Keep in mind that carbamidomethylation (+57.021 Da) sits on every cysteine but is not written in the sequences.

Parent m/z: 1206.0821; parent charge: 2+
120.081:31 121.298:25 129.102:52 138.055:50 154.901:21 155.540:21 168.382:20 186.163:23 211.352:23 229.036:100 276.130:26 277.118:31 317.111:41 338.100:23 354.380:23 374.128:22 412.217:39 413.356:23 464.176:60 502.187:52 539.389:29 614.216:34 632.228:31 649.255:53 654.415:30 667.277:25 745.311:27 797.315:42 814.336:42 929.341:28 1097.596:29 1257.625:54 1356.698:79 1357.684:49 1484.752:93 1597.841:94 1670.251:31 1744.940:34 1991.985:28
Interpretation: KILIADSNNQCVQIFSNDGQF, probability 90%
Modified residues: only the fixed ones
Chemical formula: C104H163N29O35S
Monoisotopic mass: 2410.1587 Da
Explained intensity: 49%
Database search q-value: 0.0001
From protein: Tripartite motif-containing protein 2 (TRIM2, Q9C040)
Protein's organism: Homo sapiens
Neutral mass: 2410.150 Da
Stretches of unproven order: K1-A5, S7-Q10, S16-F21
Fragment annotation:
667.277,y6
814.336,y7
539.389,b5
654.415,b6
1097.596,b10
1257.625,b11
1356.698,b12
1484.752,b13
1597.841,b14
277.118,y2-NH3
649.255,y6-H2O
797.315,y7-NH3
317.111,int DSN
374.128,int SNDG
464.176,int FSND
120.081,F immonium

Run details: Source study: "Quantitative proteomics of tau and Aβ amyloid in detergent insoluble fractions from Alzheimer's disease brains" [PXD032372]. The analysed material came from Homo sapiens. Experimental condition: material: frontal cortex; clinical group: Alzheimer's disease. Protein digestion was performed with Lys-N. Acquisition: HCD on Orbitrap Eclipse.